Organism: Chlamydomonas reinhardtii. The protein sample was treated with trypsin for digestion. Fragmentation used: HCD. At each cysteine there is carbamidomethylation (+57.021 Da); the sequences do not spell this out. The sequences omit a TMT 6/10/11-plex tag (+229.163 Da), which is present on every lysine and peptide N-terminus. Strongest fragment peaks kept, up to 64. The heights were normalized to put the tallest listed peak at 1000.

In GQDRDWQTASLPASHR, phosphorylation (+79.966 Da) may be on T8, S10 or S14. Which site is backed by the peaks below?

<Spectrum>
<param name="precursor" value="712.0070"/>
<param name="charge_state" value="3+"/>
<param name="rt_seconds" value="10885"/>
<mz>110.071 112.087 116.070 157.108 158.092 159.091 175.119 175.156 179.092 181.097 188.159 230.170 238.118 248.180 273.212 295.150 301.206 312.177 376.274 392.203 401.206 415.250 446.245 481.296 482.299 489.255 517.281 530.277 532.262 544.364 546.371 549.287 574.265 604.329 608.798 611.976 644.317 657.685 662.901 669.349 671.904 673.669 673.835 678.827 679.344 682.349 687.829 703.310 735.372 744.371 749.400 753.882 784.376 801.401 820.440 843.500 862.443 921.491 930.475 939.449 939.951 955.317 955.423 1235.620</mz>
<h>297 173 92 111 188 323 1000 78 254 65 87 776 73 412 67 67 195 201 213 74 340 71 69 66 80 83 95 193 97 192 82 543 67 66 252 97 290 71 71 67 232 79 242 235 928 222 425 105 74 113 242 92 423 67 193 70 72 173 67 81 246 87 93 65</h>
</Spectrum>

Assigned site S14: GQDRDWQTASLPAS[+79.9663]HR. With the modification on S14 there is a fit to b10++ at 687.829 and b11++ at 744.371; with it on S10 there is not. The observation of b8++ at 608.798, b9++ at 644.317 and b10++ at 687.829 is consistent with S14 and inconsistent with T8.

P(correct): 95%
Peak annotations: 175.119 = y1; 312.177 = y2; 574.265 = y10++; 415.250 = b2; 530.277 = b3; 801.401 = b5; 401.206 = b5++; 608.798 = b8++; 644.317 = b9++; 687.829 = b10++; 744.371 = b11++; 157.108 = y1-H2O; 158.092 = y1-NH3; 295.150 = y2-NH3; 549.287 = y5-H3PO4; 749.400 = y7-H3PO4; 820.440 = y8-H3PO4; 921.491 = y9-H3PO4; 1235.620 = y11-H3PO4; 753.882 = y13-H3PO4++; 669.349 = b4-NH3; 784.376 = b5-NH3; 392.203 = b5-H2O++; 678.827 = b10-H2O++; 735.372 = b11-H2O++; 679.344 = precursor-H3PO4+++; 110.071 = Imm-H; 112.087 = Imm-R-NH3; 159.091 = Imm-W; 230.170 = intact tag